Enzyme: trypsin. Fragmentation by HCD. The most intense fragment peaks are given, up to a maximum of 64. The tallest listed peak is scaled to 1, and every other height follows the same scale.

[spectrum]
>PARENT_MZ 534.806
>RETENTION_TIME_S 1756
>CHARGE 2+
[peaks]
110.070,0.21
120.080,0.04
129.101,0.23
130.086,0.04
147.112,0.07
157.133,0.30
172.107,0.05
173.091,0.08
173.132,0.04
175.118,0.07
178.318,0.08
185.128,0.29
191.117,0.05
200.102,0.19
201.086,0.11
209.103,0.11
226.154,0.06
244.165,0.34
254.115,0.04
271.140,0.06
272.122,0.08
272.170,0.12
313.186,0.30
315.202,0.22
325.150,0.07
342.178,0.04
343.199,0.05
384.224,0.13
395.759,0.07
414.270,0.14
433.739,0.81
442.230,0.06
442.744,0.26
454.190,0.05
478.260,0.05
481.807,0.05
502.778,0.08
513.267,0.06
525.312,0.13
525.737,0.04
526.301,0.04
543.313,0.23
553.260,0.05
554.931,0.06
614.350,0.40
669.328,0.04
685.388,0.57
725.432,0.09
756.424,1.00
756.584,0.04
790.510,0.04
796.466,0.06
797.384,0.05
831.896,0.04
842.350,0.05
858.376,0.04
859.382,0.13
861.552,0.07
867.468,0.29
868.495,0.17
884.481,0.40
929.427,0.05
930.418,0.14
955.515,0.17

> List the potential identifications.
LAQAAAEVAPK (99%)

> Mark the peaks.
y(1)-18 129.101
y(1)-17 130.086
y(1) 147.112
a(2) 157.133
int. AQ-28 172.107
int. AE-28 173.091
b(2) 185.128
int. AQ 200.102
int. AE 201.086
y(2)-18 226.154
y(2) 244.165
int. AAE-18 254.115
int. AQA 271.140
int. AAE 272.122
b(3) 313.186
y(3) 315.202
int. AQAA 342.178
y(7)^2+ 343.199
b(4) 384.224
y(4) 414.270
y(9)-18^2+ 433.739
y(9)^2+ 442.744
y(10)^2+ 478.260
b(6) 526.301
y(5) 543.313
y(6) 614.350
y(7) 685.388
y(8) 756.424
y(9) 884.481
y(10) 955.515

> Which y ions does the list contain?
y1, y2, y3, y4, y5, y6, y7, y8, y9 and y10.

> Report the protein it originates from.
malate dehydrogenase (FGENESH: predicted gene_15.109, A0A0K3CQJ5, Rhodotorula toruloides), residues 2209 to 2219 (shared; other genes: 3).

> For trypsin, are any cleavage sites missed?
No.